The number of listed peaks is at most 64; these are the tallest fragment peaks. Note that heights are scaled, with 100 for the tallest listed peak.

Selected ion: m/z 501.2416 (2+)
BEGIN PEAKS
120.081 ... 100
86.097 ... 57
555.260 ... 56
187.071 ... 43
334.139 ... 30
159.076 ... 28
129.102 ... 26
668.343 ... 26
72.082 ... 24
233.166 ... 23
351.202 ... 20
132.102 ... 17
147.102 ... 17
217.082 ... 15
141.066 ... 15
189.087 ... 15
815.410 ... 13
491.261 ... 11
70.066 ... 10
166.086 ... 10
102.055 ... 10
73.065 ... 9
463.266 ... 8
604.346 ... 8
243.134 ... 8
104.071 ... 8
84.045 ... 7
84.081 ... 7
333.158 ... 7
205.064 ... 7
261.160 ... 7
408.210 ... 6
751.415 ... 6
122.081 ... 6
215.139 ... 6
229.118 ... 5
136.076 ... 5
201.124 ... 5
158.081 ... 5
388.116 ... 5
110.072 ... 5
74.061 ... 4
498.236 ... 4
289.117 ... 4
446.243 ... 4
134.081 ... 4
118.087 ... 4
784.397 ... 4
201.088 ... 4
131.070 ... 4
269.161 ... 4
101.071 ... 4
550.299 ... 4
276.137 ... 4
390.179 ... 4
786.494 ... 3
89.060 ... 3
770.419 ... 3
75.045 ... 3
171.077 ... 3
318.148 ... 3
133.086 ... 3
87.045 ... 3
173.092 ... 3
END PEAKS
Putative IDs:
1. GEFLGM(+15.99)KGF | firm, 99%
Elemental formula: C46H68N10O13S; Monoisotopic mass: 1000.4688 Da; Precursor error: -0.2 ppm; Intensity explained: 64%; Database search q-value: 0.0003; Protein: Protein YIPF3 (YIPF3, Q9GZM5); Organism: Homo sapiens; Measured neutral mass: 1000.469 Da
Labelled peaks: 120.081 -> imm(F); 86.097 -> imm(L/I); 555.260 -> y5; 187.071 -> b2; 334.139 -> b3; 159.076 -> a2; 668.343 -> y6; 233.166 -> int. FL-CO; 351.202 -> y3; 815.410 -> y7; 491.261 -> y5-CH4SO; 166.086 -> y1; 102.055 -> imm(E); 604.346 -> y6-CH4SO; 84.045 -> imm(E-H2O); 84.081 -> imm(K-NH3); 333.158 -> int. GM(+15.99)K; 205.064 -> int. GM(+15.99); 261.160 -> int. FL; 408.210 -> y7 2+; 751.415 -> y7-CH4SO; 498.236 -> y4; 446.243 -> int. LGM(+15.99)K; 276.137 -> int. M(+15.99)K; 390.179 -> int. GM(+15.99)KG; 318.148 -> int. LGM(+15.99)

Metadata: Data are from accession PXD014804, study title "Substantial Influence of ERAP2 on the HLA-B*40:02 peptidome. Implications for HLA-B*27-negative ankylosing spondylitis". Derived from Homo sapiens. Sample details: strain: HMy2.C1R transfected with HLA-B*40:02; material: B lymphoblastoid cells; extract: HLA class I-bound peptides (W6/32 immunoaffinity, acid elution). The peptides were analyzed without enzymatic digestion. Fragmentation: HCD; instrument: Q Exactive.